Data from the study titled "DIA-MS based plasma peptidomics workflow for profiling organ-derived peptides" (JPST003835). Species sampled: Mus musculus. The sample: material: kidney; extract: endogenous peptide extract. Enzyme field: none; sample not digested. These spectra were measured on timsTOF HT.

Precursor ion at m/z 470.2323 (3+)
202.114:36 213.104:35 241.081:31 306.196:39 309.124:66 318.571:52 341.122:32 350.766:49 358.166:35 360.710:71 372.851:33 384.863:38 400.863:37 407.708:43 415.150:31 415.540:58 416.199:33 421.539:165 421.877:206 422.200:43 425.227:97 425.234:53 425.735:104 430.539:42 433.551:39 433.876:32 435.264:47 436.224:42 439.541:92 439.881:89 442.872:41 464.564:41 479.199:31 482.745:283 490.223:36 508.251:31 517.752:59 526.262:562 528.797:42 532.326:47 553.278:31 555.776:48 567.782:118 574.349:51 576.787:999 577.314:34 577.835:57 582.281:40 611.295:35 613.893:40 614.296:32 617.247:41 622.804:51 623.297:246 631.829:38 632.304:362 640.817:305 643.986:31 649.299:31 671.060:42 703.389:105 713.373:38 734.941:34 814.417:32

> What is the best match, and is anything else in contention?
{"GAQTSDEERFLR": "secure"}

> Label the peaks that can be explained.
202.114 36 ?
213.104 35 ?
241.081 31 ?
306.196 39 ?
309.124 66 ?
318.571 52 ?
341.122 32 ?
350.766 49 ?
358.166 35 b4
360.710 71 y5^2
372.851 33 ?
384.863 38 ?
400.863 37 ?
407.708 43 ?
415.150 31 ?
415.540 58 ?
416.199 33 ?
421.539 165 ?
421.877 206 ?
422.200 43 ?
425.227 97 ?
425.234 53 y6^2
425.735 104 ?
430.539 42 ?
433.551 39 ?
433.876 32 ?
435.264 47 y3
436.224 42 ?
439.541 92 ?
439.881 89 ?
442.872 41 ?
464.564 41 p-17^3
479.199 31 b9-17^2
482.745 283 y7^2
490.223 36 ?
508.251 31 ?
517.752 59 y8-17^2
526.262 562 y8^2
528.797 42 ?
532.326 47 ?
553.278 31 ?
555.776 48 ?
567.782 118 y9-18^2
574.349 51 y4-17
576.787 999 y9^2
577.314 34 ?
577.835 57 ?
582.281 40 ?
611.295 35 ?
613.893 40 ?
614.296 32 ?
617.247 41 ?
622.804 51 ?
623.297 246 ?
631.829 38 ?
632.304 362 y10-17^2
640.817 305 y10^2
643.986 31 ?
649.299 31 ?
671.060 42 ?
703.389 105 y5-17
713.373 38 ?
734.941 34 ?
814.417 32 ?

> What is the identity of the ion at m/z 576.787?
Assignment for m/z 576.787: y9^2, i.e. the last 9 residues (TSDEERFLR), charge 2+.

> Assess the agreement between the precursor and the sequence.
Using the theoretical m/z of 470.2320, one obtains an error of +0.6 ppm.

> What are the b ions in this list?
b4.

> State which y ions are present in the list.
y3, y5, y6, y7, y8, y9 and y10.